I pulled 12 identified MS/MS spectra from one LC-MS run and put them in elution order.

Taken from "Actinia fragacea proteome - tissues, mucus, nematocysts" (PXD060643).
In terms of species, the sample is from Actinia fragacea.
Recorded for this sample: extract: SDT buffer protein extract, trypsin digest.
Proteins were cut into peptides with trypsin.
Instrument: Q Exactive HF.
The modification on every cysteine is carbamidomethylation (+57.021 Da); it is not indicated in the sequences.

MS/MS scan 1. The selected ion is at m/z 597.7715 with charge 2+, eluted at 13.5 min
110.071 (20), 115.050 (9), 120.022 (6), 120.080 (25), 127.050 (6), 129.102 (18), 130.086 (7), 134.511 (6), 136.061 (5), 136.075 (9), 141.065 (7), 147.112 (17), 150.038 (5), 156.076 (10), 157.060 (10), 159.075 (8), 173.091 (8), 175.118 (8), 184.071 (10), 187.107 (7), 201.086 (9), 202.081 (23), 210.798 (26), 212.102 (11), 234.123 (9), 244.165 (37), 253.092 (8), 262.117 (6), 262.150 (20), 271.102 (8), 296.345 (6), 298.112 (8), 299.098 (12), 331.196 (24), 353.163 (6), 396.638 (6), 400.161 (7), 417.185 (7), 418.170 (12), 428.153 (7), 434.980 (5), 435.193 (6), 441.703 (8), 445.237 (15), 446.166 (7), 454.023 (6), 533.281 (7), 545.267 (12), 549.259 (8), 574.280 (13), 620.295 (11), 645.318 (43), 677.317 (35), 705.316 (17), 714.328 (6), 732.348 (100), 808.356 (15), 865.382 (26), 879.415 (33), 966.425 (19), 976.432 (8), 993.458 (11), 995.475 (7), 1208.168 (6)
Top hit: GGSNFSAENSPK
Est. probability: 0.99
PTMs: none; Share of listed intensity explained: 53%; From protein: PDZ domain-containing protein GIPC1-like (LOC116293059, A0A6P8HKH9); Residues: 7-18
Annotated peaks: [(115.050, "b2+"), (120.080, "immonium F"), (129.102, "y1-H2O+"), (130.086, "y1-NH3+"), (141.065, "internal SA-H2O"), (147.112, "y1+"), (159.075, "internal SA"), (173.091, "internal AE-CO"), (184.071, "b3-H2O+"), (201.086, "internal AE"), (202.081, "b3+"), (234.123, "internal NF-CO"), (244.165, "y2+"), (262.117, "internal NF"), (298.112, "b4-H2O+"), (299.098, "b4-NH3+"), (331.196, "y3+"), (445.237, "y4+"), (446.166, "b5-NH3+"), (574.280, "y5+"), (645.318, "y6+"), (732.348, "y7+"), (879.415, "y8+"), (976.432, "y9-NH3+"), (993.458, "y9+")]

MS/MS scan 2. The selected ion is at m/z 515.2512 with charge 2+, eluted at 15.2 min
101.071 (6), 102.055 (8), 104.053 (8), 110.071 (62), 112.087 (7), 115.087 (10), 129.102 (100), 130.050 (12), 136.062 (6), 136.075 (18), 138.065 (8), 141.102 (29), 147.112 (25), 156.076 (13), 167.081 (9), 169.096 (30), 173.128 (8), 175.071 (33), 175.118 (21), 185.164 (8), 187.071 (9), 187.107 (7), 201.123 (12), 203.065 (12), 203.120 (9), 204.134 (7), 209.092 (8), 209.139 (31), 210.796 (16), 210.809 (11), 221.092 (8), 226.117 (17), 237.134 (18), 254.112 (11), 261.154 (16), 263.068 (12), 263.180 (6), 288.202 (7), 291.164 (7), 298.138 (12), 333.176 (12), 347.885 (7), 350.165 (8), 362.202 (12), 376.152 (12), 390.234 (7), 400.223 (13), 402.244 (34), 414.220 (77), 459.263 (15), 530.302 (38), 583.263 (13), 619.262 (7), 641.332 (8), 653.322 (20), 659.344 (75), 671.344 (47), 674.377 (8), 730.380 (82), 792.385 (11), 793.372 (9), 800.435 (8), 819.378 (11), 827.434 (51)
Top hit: DSPAEQGGLR
Est. probability: 0.99
PTMs: none; Share of listed intensity explained: 38%; From protein: Na(+)/H(+) exchange regulatory cofactor NHE-RF1-like (LOC116300885, A0A6P8IG82); Residues: 43-52
Annotated peaks: [(101.071, "immonium Q"), (102.055, "immonium E"), (112.087, "immonium R-NH3"), (175.071, "a2+"), (175.118, "y1+"), (203.065, "b2+"), (288.202, "y2+"), (298.138, "internal PAE"), (402.244, "y4+"), (414.220, "y8++"), (530.302, "y5+"), (641.332, "y6-H2O+"), (659.344, "y6+"), (730.380, "y7+"), (827.434, "y8+")]

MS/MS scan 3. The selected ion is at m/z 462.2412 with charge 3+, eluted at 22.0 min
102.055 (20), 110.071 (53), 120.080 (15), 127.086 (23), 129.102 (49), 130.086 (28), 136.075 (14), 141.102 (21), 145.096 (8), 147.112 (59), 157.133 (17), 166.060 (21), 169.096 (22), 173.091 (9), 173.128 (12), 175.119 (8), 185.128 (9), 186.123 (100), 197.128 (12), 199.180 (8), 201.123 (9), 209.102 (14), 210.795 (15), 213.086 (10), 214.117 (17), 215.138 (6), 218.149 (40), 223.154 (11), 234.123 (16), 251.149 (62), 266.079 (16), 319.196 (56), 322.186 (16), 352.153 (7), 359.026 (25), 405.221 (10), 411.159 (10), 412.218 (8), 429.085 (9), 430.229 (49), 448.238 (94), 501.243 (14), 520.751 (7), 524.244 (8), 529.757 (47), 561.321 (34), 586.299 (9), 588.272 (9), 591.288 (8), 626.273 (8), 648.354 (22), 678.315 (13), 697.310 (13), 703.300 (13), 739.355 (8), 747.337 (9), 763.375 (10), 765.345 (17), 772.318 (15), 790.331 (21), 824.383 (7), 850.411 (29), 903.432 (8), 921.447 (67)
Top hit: NVLHASDSLETAK
Est. probability: 0.99
PTMs: none; Share of listed intensity explained: 67%; From protein: Nucleoside diphosphate kinase (LOC116296968, A0A6P8I8H1); Residues: 116-128
Annotated peaks: [(102.055, "immonium E"), (110.071, "immonium H"), (129.102, "y1-H2O+"), (130.086, "y1-NH3+"), (145.096, "internal TA-CO"), (147.112, "y1+"), (173.091, "internal TA"), (186.123, "a2+"), (201.123, "y2-NH3+"), (209.102, "internal HA"), (214.117, "b2+"), (218.149, "y2+"), (223.154, "internal LH-CO"), (251.149, "internal LH"), (319.196, "y3+"), (322.186, "internal LHA"), (411.159, "internal HASD"), (430.229, "y4-H2O+"), (448.238, "y4+"), (520.751, "y10-H2O++"), (529.757, "y10++"), (561.321, "y5+"), (586.299, "y11++"), (648.354, "y6+"), (763.375, "y7+"), (824.383, "b8+"), (850.411, "y8+"), (903.432, "y9-H2O+"), (921.447, "y9+")]

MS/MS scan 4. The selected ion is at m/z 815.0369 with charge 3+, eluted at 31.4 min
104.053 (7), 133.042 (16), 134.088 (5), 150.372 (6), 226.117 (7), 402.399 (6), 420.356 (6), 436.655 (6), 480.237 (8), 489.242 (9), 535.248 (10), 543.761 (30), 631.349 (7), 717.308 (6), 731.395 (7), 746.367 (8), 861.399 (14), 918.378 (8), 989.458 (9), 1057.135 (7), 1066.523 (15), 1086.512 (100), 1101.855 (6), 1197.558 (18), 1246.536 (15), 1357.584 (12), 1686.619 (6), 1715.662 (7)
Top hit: NGVQHGLSTTAMCPQDDQNTIR
Est. probability: 0.90
PTMs: only the fixed ones; Share of listed intensity explained: 76%; From protein: Collagen alpha-1(XV) chain-like (LOC116299675, A0A6P8IAL6); Residues: 160-181
Annotated peaks: [(104.053, "immonium M"), (133.042, "immonium C(cam)"), (226.117, "internal PQ"), (489.242, "b10-H2O++"), (535.248, "y9-NH3++"), (543.761, "y9++"), (631.349, "y5+"), (746.367, "y6+"), (861.399, "y7+"), (989.458, "y8+"), (1066.523, "b11+"), (1086.512, "y9+"), (1197.558, "b12+"), (1246.536, "y10+"), (1357.584, "b13+")]

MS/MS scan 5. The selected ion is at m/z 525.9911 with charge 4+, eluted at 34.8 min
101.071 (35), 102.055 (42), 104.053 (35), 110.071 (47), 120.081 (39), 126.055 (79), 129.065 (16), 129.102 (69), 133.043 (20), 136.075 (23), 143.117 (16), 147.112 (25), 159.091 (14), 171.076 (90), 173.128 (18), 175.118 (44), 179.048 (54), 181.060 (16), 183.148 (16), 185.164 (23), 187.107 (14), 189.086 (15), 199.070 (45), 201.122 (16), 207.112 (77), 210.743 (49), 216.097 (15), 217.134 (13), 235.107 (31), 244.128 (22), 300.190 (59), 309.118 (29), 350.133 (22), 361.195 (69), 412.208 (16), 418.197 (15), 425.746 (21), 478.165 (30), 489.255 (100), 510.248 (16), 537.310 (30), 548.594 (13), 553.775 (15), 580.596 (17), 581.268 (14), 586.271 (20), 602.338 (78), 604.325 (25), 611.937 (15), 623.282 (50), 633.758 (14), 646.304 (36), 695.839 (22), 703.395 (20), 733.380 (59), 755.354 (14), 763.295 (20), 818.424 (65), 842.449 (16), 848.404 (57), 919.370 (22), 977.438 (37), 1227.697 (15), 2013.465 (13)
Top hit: ESQDNHVADKEDMLQWR
Est. probability: 0.99
PTMs: none; Share of listed intensity explained: 36%; From protein: GRIP and coiled-coil domain-containing protein 2-like (LOC116301995, A0A6P8IJG5); Residues: 1957-1973
Annotated peaks: [(101.071, "immonium Q"), (102.055, "a1+"), (104.053, "immonium M"), (110.071, "immonium H"), (159.091, "immonium W"), (175.118, "y1+"), (189.086, "a2+"), (199.070, "b2-H2O+"), (361.195, "y2+"), (489.255, "y3+"), (586.271, "y14+++"), (602.338, "y4+"), (646.304, "y10++"), (695.839, "y11++"), (733.380, "y5+"), (848.404, "y6+"), (977.438, "y7+")]

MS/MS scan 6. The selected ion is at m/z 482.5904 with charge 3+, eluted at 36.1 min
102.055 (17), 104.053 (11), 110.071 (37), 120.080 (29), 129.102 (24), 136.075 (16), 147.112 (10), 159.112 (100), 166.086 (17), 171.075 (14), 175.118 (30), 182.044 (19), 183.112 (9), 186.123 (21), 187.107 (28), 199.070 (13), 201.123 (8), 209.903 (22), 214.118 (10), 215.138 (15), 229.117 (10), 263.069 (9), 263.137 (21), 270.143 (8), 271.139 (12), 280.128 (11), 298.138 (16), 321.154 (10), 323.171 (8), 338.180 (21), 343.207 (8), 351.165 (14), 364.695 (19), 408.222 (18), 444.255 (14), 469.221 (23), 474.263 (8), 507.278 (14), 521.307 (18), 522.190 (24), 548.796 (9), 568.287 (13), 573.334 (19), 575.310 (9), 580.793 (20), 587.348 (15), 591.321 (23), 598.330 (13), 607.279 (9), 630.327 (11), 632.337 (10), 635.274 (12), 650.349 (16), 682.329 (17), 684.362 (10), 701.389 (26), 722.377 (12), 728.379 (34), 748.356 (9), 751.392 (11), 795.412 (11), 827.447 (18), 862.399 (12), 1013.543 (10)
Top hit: SVVM[Oxidation]SVVHFTPAR
Est. probability: 0.99
PTMs: oxidation on M4; Share of listed intensity explained: 41%; From protein: ZP domain-containing protein-like isoform X1 (LOC116301747, A0A6P8IIX6); Residues: 429-441
Annotated peaks: [(104.053, "immonium M"), (110.071, "immonium H"), (120.080, "immonium F"), (159.112, "a2+"), (175.118, "y1+"), (187.107, "b2+"), (214.118, "y4-NH3++"), (270.143, "internal TPA"), (343.207, "y3+"), (364.695, "y6++"), (444.255, "y4+"), (507.278, "y9++"), (548.796, "y10-CH4SO++"), (580.793, "y10++"), (591.321, "y5+"), (598.330, "y11-CH4SO++"), (630.327, "y11++"), (728.379, "y6+"), (827.447, "y7+"), (1013.543, "y9+")]
Apparently also in the isolation window: ESGEHIINVMYR, charge 3, m/z 483.24; its peaks: y2+ 338.180, y3+ 469.221, y4+ 568.287, y5+ 682.329, y6+ 795.412

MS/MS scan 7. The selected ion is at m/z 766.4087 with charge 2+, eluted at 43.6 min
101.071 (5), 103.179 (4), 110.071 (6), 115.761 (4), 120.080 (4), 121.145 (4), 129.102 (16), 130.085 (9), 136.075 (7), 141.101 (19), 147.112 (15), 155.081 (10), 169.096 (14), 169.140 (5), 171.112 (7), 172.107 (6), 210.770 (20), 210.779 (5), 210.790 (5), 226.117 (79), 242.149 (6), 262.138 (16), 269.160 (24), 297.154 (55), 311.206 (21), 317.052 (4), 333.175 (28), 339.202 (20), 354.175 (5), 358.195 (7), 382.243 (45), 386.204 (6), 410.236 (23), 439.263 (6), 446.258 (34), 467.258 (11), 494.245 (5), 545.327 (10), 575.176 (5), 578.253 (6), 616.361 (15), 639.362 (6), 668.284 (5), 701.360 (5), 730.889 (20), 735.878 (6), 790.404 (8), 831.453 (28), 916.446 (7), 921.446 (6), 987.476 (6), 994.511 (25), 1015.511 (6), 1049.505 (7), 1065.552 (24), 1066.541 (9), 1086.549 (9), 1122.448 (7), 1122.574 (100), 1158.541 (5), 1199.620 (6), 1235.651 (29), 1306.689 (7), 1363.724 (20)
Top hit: APGAIGAYSQAVIADK
Est. probability: 0.99
PTMs: none; Share of listed intensity explained: 81%; From protein: 2-iminobutanoate/2-iminopropanoate deaminase-like isoform X2 (LOC116288938, A0A6P8HGF7); Residues: 22-37
Annotated peaks: [(101.071, "immonium Q"), (129.102, "y1-H2O+"), (130.085, "y1-NH3+"), (136.075, "immonium Y"), (141.101, "a2+"), (147.112, "y1+"), (155.081, "internal PG"), (169.096, "b2+"), (171.112, "internal IG"), (226.117, "b3+"), (242.149, "internal GAI"), (262.138, "y2+"), (269.160, "a4+"), (297.154, "b4+"), (333.175, "y3+"), (339.202, "internal PGAI"), (382.243, "a5+"), (386.204, "internal SQAV"), (410.236, "b5+"), (439.263, "a6+"), (446.258, "y4+"), (467.258, "b6+"), (545.327, "y5+"), (616.361, "y6+"), (701.360, "b8+"), (730.889, "y15++"), (831.453, "y8+"), (916.446, "b10+"), (987.476, "b11+"), (994.511, "y9+"), (1065.552, "y10+"), (1086.549, "b12+"), (1122.574, "y11+"), (1199.620, "b13+"), (1235.651, "y12+"), (1306.689, "y13+"), (1363.724, "y14+")]

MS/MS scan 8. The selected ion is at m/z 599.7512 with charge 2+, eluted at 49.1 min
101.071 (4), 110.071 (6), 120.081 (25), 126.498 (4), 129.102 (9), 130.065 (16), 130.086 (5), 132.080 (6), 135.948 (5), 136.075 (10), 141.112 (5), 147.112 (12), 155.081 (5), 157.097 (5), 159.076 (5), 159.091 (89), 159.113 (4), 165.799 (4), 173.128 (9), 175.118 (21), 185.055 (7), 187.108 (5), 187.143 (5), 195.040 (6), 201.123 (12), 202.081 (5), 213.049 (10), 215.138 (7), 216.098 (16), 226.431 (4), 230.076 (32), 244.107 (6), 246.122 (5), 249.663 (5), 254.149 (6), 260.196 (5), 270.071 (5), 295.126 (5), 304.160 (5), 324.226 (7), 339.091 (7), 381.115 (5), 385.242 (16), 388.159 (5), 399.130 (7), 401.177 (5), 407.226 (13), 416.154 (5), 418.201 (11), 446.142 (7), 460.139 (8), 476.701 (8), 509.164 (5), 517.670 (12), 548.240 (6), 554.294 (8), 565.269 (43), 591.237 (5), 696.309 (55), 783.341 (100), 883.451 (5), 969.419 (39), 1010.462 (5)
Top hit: DNWSMFNER
Est. probability: 0.99
PTMs: none; Share of listed intensity explained: 60%; From protein: Aminopeptidase (LOC116307796, A0A6P8J852); Residues: 829-837
Annotated peaks: [(120.081, "immonium F"), (159.091, "immonium W"), (175.118, "y1+"), (202.081, "a2+"), (213.049, "b2-NH3+"), (230.076, "b2+"), (304.160, "y2+"), (388.159, "a3+"), (399.130, "b3-NH3+"), (401.177, "y3-NH3+"), (416.154, "b3+"), (418.201, "y3+"), (476.701, "y7-NH3++"), (548.240, "y4-NH3+"), (565.269, "y4+"), (591.237, "precursor-NH3++"), (696.309, "y5+"), (783.341, "y6+"), (969.419, "y7+")]

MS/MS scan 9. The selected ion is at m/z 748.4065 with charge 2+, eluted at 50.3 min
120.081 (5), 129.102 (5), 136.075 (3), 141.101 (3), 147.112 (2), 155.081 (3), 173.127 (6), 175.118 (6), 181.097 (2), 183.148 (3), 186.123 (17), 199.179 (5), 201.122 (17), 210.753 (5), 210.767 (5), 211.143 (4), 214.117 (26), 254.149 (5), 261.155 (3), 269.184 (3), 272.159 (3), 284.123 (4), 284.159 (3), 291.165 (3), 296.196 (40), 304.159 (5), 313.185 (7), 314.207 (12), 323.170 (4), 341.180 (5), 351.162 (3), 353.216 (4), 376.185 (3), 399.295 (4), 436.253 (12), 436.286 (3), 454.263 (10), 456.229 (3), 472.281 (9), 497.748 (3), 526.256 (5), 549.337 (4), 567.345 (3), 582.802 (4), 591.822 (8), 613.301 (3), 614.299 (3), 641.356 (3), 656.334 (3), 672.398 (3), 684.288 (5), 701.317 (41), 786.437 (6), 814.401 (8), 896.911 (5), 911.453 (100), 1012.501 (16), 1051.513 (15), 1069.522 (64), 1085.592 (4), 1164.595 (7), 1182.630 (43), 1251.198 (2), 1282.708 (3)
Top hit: LSIIGTPLPGNEER
Est. probability: 0.99
PTMs: none; Share of listed intensity explained: 60%; From protein: Uncharacterized protein LOC116304415 (LOC116304415, A0A6P8IV47); Residues: 1008-1021
Annotated peaks: [(155.081, "internal PG"), (173.127, "a2+"), (175.118, "y1+"), (183.148, "internal PL-CO"), (201.122, "b2+"), (211.143, "internal PL"), (254.149, "internal IGT-H2O"), (272.159, "internal IGT"), (296.196, "b3-H2O+"), (304.159, "y2+"), (314.207, "b3+"), (456.229, "y8++"), (497.748, "y9-H2O++"), (526.256, "y10-H2O++"), (567.345, "b6-H2O+"), (582.802, "y11-H2O++"), (684.288, "y6-NH3+"), (701.317, "y6+"), (814.401, "y7+"), (911.453, "y8+"), (1012.501, "y9+"), (1051.513, "y10-H2O+"), (1069.522, "y10+"), (1164.595, "y11-H2O+")]

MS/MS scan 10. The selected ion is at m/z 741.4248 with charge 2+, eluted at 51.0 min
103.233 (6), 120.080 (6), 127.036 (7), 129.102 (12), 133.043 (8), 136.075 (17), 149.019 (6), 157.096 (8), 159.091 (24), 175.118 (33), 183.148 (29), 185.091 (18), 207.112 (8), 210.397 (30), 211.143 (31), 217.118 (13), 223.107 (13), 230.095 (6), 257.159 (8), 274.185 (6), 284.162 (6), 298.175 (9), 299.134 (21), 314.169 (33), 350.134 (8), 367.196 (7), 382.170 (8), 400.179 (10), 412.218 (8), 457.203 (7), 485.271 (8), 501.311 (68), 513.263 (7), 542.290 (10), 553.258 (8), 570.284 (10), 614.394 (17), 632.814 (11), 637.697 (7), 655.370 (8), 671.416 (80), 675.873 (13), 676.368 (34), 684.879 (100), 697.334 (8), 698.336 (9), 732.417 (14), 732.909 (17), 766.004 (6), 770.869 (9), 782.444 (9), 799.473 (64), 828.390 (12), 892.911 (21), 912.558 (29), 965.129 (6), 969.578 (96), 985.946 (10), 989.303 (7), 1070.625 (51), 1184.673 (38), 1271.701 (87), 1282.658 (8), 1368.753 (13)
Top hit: LPSNTGLQGIGGIVR
Est. probability: 0.99
PTMs: none; Share of listed intensity explained: 74%; From protein: Neurotrypsin-like (LOC116287824, A0A6P8H497); Residues: 146-160
Annotated peaks: [(157.096, "internal PS-CO"), (175.118, "y1+"), (183.148, "a2+"), (185.091, "internal PS"), (211.143, "b2+"), (257.159, "y2-NH3+"), (274.185, "y2+"), (298.175, "b3+"), (299.134, "internal PSN"), (400.179, "internal PSNT"), (412.218, "b4+"), (457.203, "internal PSNTG"), (485.271, "a5+"), (501.311, "y5+"), (513.263, "b5+"), (542.290, "a6+"), (553.258, "b6-NH3+"), (570.284, "b6+"), (614.394, "y6+"), (671.416, "y7+"), (675.873, "y14-H2O++"), (676.368, "y14-NH3++"), (684.879, "y14++"), (732.417, "precursor-H2O++"), (732.909, "precursor-NH3++"), (782.444, "y8-NH3+"), (799.473, "y8+"), (912.558, "y9+"), (969.578, "y10+"), (1070.625, "y11+"), (1184.673, "y12+"), (1271.701, "y13+"), (1368.753, "y14+")]

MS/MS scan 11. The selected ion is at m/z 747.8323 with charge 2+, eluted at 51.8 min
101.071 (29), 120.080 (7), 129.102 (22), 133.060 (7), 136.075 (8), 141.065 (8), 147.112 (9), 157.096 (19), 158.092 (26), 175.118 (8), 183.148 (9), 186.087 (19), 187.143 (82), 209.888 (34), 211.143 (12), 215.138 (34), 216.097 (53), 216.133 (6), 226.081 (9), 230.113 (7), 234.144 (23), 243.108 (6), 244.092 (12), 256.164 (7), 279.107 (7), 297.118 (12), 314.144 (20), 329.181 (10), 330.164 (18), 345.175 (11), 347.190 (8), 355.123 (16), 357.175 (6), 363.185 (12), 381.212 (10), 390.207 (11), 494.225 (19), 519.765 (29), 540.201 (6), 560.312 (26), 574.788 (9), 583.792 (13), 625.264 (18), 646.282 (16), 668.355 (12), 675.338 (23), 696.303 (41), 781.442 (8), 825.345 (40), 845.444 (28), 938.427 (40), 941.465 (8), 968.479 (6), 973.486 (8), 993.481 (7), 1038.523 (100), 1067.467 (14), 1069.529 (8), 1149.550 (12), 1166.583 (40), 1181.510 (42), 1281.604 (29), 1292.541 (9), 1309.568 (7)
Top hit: NAQNELEAMMESK
Est. probability: 0.99
PTMs: none; Share of listed intensity explained: 37%; From protein: Myosin-10-like (LOC116307794, A0A6P8J216); Residues: 1496-1508
Annotated peaks: [(101.071, "immonium Q"), (129.102, "y1-H2O+"), (147.112, "y1+"), (158.092, "a2+"), (186.087, "b2+"), (216.133, "y2-H2O+"), (234.144, "y2+"), (297.118, "b3-NH3+"), (314.144, "b3+"), (345.175, "y3-H2O+"), (357.175, "internal NEL"), (363.185, "y3+"), (494.225, "y4+"), (540.201, "b5-NH3+"), (625.264, "y5+"), (646.282, "y11-H2O++"), (696.303, "y6+"), (825.345, "y7+"), (938.427, "y8+"), (1067.467, "y9+"), (1181.510, "y10+"), (1292.541, "y11-NH3+"), (1309.568, "y11+")]
Apparently also in the isolation window: GVVPLAGTQGEGTTQGLDGLSQR, charge 3, m/z 747.72; its peaks: b2+ 157.096, y1+ 175.118, b3+ 256.164, y3+ 390.207, y5+ 560.312, y6+ 675.338, y8+ 845.444

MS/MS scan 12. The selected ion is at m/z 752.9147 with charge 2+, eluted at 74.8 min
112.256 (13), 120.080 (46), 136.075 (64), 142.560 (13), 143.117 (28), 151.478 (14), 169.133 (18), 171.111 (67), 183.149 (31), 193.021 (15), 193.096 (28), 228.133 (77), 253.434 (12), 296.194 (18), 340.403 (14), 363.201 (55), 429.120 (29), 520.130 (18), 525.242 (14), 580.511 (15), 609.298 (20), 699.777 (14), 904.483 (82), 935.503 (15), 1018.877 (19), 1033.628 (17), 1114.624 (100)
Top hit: VAGYPLPVVEWFK
Est. probability: 0.90
PTMs: none; Share of listed intensity explained: 59%; From protein: Titin-like isoform X3 (LOC116288075, A0A6P8HDK5); Residues: 3336-3348
Annotated peaks: [(120.080, "immonium F"), (136.075, "immonium Y"), (143.117, "a2+"), (171.111, "b2+"), (228.133, "b3+"), (296.194, "internal PVV"), (609.298, "y4+"), (904.483, "y7+"), (1114.624, "y9+")]